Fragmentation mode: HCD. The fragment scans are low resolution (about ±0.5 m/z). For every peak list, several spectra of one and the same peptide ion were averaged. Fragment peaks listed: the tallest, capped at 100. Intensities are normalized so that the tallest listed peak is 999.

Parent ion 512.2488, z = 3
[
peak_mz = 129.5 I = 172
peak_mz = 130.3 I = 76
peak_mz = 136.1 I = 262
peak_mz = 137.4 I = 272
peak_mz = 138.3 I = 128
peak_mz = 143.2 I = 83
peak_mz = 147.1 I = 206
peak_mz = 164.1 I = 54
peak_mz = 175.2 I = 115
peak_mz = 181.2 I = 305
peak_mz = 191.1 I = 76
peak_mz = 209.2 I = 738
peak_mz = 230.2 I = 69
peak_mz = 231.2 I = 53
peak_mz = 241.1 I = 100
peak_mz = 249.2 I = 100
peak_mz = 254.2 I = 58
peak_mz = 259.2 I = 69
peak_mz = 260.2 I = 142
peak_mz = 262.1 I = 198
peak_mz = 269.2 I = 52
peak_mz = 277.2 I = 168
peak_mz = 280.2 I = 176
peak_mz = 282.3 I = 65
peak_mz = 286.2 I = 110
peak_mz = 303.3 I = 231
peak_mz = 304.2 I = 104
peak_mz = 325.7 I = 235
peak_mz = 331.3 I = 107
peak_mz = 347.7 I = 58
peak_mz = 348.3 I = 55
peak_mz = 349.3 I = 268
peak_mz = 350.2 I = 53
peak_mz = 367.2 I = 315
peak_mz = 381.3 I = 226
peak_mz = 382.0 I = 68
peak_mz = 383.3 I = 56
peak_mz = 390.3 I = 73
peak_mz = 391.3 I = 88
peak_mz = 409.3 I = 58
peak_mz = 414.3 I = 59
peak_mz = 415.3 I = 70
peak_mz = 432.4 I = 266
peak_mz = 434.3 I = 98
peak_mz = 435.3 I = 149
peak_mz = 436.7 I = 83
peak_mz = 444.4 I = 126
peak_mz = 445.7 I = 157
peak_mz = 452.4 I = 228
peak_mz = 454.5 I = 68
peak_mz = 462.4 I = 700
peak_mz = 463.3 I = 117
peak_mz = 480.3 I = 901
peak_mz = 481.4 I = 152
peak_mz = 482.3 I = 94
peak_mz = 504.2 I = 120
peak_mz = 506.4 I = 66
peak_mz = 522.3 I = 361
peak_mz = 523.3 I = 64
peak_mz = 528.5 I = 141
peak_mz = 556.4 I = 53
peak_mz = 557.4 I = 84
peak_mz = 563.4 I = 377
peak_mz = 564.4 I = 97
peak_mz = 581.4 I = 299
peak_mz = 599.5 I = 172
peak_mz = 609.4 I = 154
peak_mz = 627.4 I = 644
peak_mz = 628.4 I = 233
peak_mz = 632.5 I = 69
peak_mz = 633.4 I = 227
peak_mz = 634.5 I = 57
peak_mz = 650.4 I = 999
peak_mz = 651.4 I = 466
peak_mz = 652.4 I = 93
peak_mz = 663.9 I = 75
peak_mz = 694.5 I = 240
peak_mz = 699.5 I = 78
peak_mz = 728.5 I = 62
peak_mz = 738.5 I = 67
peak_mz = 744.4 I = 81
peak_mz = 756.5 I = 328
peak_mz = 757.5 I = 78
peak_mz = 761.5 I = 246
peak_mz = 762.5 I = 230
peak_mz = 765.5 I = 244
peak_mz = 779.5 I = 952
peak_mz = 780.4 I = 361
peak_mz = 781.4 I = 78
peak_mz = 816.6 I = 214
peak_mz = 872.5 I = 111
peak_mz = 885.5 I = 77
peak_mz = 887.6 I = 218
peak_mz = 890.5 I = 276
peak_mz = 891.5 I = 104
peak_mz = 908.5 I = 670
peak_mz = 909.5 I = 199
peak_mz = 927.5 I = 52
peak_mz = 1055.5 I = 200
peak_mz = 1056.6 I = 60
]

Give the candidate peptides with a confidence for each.
HAASLFEESMERK
Confidence: 99%

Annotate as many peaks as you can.
650.4 [y5] | 779.5 [y6] | 480.3 [b5] | 209.2 [b2] | 462.4 [b5-H2O] | 908.5 [y7] | 627.4 [b6] | 651.4 [y5 13C] | 563.4 [y4] | 780.4 [y6 13C] | 756.5 [b7] | 367.2 [b4] | 181.2 [a2] | 890.5 [y7-H2O] | 349.3 [b4-H2O] | 432.4 [y3] | 761.5 [y6-H2O] | 325.7 [y5(2+)] | 303.3 [y2] | 452.4 [a5] | 633.4 [y5-NH3] | 147.1 [y1] | 1055.5 [y8] | 909.5 [y7 13C] | 280.2 [b3] | 609.4 [b6-H2O] | 481.4 [b5 13C] | 528.5 [y8(2+)] | 463.3 [b5-H2O 13C] | 891.5 [y7-H2O 13C] | 434.3 [b8-H2O(2+)] | 564.4 [y4 13C] | 699.5 [y12(2+)] | 757.5 [b7 13C] | 885.5 [b8] | 191.1 [b2-H2O] | 663.9 [y11(2+)] | 415.3 [y3-NH3] | 632.5 [y5-H2O] | 738.5 [b7-H2O] | 282.3 [y4(2+)] | 1056.6 [y8 13C] | 414.3 [y3-H2O] | 634.5 [y5-NH3 13C] | 350.2 [b4-H2O 13C]

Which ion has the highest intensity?
m/z 650.4 corresponds to y5, i.e. the last 5 residues (SMERK), charge 1+.